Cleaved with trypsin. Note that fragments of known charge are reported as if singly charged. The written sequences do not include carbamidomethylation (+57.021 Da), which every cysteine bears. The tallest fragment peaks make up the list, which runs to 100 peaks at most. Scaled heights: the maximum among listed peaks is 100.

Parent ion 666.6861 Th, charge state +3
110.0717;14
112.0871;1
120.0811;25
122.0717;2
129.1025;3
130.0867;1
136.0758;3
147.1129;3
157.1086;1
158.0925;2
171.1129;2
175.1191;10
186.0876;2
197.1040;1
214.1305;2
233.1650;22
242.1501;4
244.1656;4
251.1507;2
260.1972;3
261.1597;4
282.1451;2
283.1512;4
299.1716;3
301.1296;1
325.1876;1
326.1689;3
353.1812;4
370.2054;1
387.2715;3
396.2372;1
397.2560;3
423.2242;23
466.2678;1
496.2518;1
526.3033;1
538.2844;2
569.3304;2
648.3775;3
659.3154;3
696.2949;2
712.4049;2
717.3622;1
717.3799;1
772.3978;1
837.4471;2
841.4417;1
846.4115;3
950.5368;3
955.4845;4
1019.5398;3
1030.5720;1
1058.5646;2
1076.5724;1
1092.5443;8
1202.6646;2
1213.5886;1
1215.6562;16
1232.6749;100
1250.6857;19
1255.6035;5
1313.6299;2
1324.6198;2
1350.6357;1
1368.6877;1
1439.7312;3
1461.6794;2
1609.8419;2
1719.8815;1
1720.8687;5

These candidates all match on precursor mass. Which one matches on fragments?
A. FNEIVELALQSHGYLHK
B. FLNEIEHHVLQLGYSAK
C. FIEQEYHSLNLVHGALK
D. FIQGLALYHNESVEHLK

FIQGLALYHNESVEHLK (D). Counting the matched b and y ions gives 3 for A, 2 for B, 3 for C and 13 for D.

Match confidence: high, 99%
Matched peaks: 110.0717 H immonium, 120.0811 F immonium, 129.1025 y1-H2O, 130.0867 y1-NH3, 136.0758 Y immonium, 147.1129 y1, 233.1650 a2, 242.1501 internal-GLA, 260.1972 y2, 261.1597 b2, 299.1716 internal-IQG, 397.2560 y3, 526.3033 y4, 712.4049 y6, 841.4417 y7, 955.4845 y8, 1092.5443 y9, 1255.6035 y10, 1368.6877 y11, 1439.7312 y12, 1609.8419 y14, 1719.8815 y15-H2O